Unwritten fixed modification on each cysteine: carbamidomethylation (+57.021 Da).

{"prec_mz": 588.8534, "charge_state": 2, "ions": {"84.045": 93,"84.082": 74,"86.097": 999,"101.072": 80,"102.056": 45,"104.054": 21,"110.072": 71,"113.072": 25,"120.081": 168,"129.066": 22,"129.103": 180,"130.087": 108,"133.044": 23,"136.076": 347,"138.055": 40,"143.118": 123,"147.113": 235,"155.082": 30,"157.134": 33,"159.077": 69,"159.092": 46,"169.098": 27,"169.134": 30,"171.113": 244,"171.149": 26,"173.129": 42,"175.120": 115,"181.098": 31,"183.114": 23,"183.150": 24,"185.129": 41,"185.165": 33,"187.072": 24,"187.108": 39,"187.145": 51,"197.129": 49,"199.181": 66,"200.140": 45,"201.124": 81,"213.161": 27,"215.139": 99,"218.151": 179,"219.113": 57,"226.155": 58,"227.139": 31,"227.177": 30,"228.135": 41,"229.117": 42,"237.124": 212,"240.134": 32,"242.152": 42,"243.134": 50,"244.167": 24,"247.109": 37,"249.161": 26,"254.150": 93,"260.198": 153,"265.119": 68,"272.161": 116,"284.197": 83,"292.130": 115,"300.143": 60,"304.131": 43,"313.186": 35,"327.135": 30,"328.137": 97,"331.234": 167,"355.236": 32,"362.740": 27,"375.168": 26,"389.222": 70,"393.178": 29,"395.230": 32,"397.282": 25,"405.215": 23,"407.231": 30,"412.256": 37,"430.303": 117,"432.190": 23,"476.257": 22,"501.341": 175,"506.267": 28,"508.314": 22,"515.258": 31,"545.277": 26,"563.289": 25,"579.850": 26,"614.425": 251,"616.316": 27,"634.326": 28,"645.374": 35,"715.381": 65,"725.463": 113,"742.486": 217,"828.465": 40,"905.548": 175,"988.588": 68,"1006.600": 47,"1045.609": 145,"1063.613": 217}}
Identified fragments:
immonium L/I 86.097
immonium Y 136.076
y6 614.425
b2 171.113
y1 147.113
y10 1063.613
y7 742.486
int. TY-CO 237.124
y1-H2O 129.103
y2 218.151
y8 905.548
y5 501.341
y3 331.234
y10-H2O 1045.609
a2 143.118
y4 430.303
b3 272.161
int. YQ 292.130
y7-NH3 725.463
y1-NH3 130.087
immonium Q-NH3 84.045
b3-H2O 254.150
int. LAV 284.197
y2-NH3 201.124
immonium Q 101.072
immonium K-NH3 84.082
int. GT 159.077
y9-H2O 988.588
int. TY 265.119
y9 1006.600
y2-H2O 200.140
int. QL 242.152
int. LA 185.129
b8-H2O 828.465
int. TY-H2O 247.109
int. QLAV 412.256
int. QLA 313.186
int. VL-CO 185.165
int. LA-CO 157.134
int. AVLA 355.236
int. TYQ 393.178
int. VL 213.161
int. TYQ-H2O 375.168
b5-H2O 545.277
parent-H2O++ 579.850
b5 563.289
int. LAVL 397.282
a3 244.167
int. YQL 405.215
Ranked matches: {"IGTYQLAVLAK": 0.99}
Modifications: none | Formula: C55H93N13O15 | Error: +0.7 ppm | Matched intensity: 71% | Cleavages seen: 10 of 10 | Protein's organism: Sordaria macrospora | Stretches of unproven order: none

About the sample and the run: This one is from Sordaria macrospora. Conditions of this sample: material: mycelium; medium: Sordaria Westergaard's medium with 50 nM biotin and 40 mg/L arginine; time: 4 days growth; treatment: biotin boost 10 µM, 30 min; extract: biotin affinity purification (Strep-Tactin). Peptides were produced with trypsin as the protease. Tandem mass spectra were obtained on Q Exactive HF. Where isotope peaks gave a fragment's charge, it was converted to its singly charged m/z.